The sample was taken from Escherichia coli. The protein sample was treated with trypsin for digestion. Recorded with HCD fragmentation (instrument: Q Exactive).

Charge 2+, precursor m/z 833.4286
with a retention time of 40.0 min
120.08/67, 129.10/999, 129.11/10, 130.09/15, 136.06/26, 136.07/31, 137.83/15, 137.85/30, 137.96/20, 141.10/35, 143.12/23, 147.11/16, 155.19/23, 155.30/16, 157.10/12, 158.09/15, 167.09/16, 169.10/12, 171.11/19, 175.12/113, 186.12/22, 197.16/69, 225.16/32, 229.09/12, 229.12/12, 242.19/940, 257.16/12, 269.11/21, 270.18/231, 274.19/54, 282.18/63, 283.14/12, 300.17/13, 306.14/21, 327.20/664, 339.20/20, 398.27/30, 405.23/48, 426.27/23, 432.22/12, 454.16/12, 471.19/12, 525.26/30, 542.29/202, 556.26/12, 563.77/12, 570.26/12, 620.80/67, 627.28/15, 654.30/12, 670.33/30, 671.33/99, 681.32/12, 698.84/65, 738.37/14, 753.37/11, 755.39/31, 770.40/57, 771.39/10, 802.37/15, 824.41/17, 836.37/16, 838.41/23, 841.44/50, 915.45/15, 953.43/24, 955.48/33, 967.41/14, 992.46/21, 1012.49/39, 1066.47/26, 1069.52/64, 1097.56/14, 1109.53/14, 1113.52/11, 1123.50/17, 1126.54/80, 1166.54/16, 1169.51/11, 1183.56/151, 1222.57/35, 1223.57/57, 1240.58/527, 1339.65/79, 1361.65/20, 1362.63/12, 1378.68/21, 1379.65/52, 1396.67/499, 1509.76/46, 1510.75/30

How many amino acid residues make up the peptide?
Peptide length = 17 residues.

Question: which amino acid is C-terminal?
Residue: arginine (R).

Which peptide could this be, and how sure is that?
1. (cam)-VIGVGGGGGNAVEHMVR (prob. 0.90)

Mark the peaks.
a1 (129.10) | int(IG-CO) (143.12) | b1 (157.10) | y1-NH3 (158.09) | int(IG) (171.11) | y1 (175.12) | int(GGN) (229.09) | int(VE) (229.12) | a2 (242.19) | y2-NH3 (257.16) | int(HM) (269.11) | b2 (270.18) | y2 (274.19) | b3 (327.20) | a4 (398.27) | y3 (405.23) | b4 (426.27) | y4-NH3 (525.26) | y4 (542.29) | y11++ (563.77) | y13++ (620.80) | y5-NH3 (654.30) | y14++ (670.33) | y5 (671.33) | y15++ (698.84) | y6-NH3 (753.37) | y16++ (755.39) | y6 (770.40) | y7 (841.44) | y8 (955.48) | y9 (1012.49) | y10 (1069.52) | y11 (1126.54) | y12-NH3 (1166.54) | y12 (1183.56) | y13-H2O (1222.57) | y13-NH3 (1223.57) | y13 (1240.58) | y14 (1339.65) | y15-NH3 (1379.65) | y15 (1396.67) | y16 (1509.76)